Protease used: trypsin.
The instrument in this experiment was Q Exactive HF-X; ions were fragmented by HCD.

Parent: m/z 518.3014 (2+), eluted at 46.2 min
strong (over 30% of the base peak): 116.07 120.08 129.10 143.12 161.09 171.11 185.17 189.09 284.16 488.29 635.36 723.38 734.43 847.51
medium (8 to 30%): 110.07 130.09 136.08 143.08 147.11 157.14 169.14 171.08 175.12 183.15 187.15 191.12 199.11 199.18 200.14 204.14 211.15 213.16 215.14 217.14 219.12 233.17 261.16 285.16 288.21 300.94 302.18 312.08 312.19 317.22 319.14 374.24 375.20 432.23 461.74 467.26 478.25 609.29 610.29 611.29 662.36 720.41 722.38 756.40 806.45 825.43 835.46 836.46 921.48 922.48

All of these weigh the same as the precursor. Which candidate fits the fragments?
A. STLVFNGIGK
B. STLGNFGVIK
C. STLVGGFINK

A, which is STLVFNGIGK.

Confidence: 0.99
Peaks accounted for:
- immonium F, 120.08
- y1-H2O, 129.10
- y1-NH3, 130.09
- internal-GI-CO, 143.12
- y1, 147.11
- a2, 161.09
- b2-H2O, 171.08
- internal-GI, 171.11
- internal-LV-CO, 185.17
- internal-TL-CO, 187.15
- b2, 189.09
- y2, 204.14
- internal-LV, 213.16
- internal-TL, 215.14
- b3-H2O, 284.16
- b3, 302.18
- y3, 317.22
- internal-FNG, 319.14
- y4, 374.24
- internal-FNGI, 432.23
- y5, 488.29
- y6, 635.36
- b6, 662.36
- y7, 734.43
- y8, 847.51
Another precursor seems to contribute: TPIIMMTAR (2+, m/z 517.29): y1 175.12, b2 199.11, b3 312.19, y4 478.25, y5 609.29, y6 722.38, y7 835.46